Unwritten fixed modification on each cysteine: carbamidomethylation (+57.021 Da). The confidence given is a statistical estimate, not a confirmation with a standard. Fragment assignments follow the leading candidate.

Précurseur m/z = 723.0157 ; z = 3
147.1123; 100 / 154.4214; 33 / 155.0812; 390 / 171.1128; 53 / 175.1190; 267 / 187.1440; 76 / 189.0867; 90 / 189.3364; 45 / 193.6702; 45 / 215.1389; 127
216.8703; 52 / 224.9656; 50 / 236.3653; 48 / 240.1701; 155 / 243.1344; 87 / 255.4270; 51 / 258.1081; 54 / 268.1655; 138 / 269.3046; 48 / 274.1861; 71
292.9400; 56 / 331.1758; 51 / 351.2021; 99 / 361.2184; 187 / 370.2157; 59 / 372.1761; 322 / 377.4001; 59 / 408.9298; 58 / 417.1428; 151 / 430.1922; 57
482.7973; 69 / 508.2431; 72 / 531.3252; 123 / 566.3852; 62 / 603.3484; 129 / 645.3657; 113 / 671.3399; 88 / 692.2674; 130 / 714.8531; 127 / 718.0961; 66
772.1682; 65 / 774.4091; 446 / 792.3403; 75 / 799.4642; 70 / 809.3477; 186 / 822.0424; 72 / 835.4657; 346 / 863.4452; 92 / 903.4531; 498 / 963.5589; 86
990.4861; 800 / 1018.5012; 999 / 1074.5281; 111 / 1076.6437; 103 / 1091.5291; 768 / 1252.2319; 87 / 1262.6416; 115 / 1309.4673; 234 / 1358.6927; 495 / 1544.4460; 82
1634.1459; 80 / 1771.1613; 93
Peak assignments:
y1 175.1190
y2 274.1861
y3 361.2184
y5 531.3252
y6 645.3657
y7 774.4091
y8 903.4531
y9 990.4861
y10 1091.5291
y13 1358.6927
b7 809.3477
y13-NH3^2 671.3399
b4-NH3 417.1428
b6-H2O 692.2674
int(PG) 155.0812
int(GL) 171.1128
int(LT-CO) 187.1440
int(TS) 189.0867
int(LT) 215.1389
int(PGL) 268.1655
What it could be: {"QTM(+15.99)GFEVPGLTSEENGLSVR": 0.99}
Molecular formula: C91H147N25O34S
Bonds covered: 10 of 19
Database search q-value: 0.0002
Taxon: Mus musculus
Neutral mass: 2166.025 Da
Stretches of unproven order: Q1-V7, P8-L10, G16-L17

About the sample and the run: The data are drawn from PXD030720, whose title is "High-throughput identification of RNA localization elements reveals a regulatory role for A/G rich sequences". This sample is of Mus musculus origin. Sample details: material: RNA pull-down eluate from differentiated neuronal cell lysate; extract: desthiobiotinylated RNA affinity purification. Digestion was done with trypsin. Note that the instrument was Q Exactive HF. Fragment m/z values are singly charged equivalents where a charge could be assigned, and as recorded otherwise.